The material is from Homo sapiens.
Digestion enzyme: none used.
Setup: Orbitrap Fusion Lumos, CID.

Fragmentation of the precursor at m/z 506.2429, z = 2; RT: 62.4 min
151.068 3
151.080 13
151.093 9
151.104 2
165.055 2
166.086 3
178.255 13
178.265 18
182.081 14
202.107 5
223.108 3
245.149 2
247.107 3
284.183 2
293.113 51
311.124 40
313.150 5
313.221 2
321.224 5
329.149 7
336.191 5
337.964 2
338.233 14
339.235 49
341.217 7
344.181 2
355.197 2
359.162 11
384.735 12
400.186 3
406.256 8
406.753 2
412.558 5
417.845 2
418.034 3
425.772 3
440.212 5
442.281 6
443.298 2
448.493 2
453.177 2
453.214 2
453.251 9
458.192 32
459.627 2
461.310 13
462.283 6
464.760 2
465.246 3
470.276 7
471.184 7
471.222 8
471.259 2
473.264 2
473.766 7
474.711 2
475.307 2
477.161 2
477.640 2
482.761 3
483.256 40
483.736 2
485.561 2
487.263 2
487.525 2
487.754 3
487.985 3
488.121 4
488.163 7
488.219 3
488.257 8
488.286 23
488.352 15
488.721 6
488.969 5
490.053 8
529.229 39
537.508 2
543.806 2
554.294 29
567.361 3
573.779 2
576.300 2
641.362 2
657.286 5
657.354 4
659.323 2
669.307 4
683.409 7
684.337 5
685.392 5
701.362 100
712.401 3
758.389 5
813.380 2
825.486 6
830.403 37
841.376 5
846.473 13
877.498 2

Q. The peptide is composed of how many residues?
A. Residues: 9.

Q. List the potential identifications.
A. GLPSQAFEY
ID confidence: almost certain

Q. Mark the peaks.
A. 182.081: y1, 293.113: y2-H2O, 311.124: y2, 313.150: int PSQ, 355.197: b4, 458.192: y3, 465.246: b5-H2O, 483.256: b5, 529.229: y4, 554.294: b6, 657.286: y5, 684.337: b7-NH3, 701.362: b7, 813.380: b8-NH3, 830.403: b8, 841.376: y7

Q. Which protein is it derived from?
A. Pro-cathepsin H (CTSH, P09668), residues 184 to 192.

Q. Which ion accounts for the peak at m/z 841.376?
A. Identity of m/z 841.376: y7 - the last 7 residues (PSQAFEY), charge 1+.

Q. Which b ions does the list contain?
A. b4, b5, b6, b7 and b8.